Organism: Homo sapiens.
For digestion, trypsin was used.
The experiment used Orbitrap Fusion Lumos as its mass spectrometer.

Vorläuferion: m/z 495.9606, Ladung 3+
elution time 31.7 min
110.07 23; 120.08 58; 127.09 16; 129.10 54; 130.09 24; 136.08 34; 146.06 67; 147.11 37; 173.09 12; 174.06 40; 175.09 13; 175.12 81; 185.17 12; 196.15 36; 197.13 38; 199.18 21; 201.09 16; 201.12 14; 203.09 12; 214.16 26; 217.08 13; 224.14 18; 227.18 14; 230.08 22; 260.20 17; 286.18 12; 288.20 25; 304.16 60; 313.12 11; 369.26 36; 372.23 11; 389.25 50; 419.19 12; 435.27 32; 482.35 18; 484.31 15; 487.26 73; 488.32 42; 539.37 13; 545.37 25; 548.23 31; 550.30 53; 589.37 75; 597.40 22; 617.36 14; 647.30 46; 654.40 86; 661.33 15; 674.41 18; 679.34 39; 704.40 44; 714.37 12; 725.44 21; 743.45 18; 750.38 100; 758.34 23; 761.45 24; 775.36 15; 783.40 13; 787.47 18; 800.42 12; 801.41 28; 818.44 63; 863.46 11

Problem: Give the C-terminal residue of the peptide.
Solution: K, that is, lysine.

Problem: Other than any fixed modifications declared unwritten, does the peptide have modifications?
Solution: No.

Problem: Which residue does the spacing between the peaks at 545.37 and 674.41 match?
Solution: Measured gap 129.04 versus residue mass 129.04: a match to glutamate (E).

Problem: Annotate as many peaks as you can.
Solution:
147.11: y_1 +K
260.20: y_2 +L
545.37: y_5 +TAL
674.41: y_6 +E
761.45: y_7 +S
369.26: b_3 +RIV
482.35: b_4 +I
539.37: b_5 +G
654.40: b_6 +D
725.44: b_7 +A
129.10: y_1-H2O
130.09: y_1-NH3
550.30: y_11-H2O^2
127.09: b_2-NH3^2

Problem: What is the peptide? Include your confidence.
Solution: RIVIGDASETALLK
Confidence: confident
Probably mixed in: LKEILLQVEDER (3+), giving y_1 175.12, y_2 304.16, y_3 419.19, b_4 484.31, y_4 548.23, b_5 597.40, y_5 647.30, y_6 775.36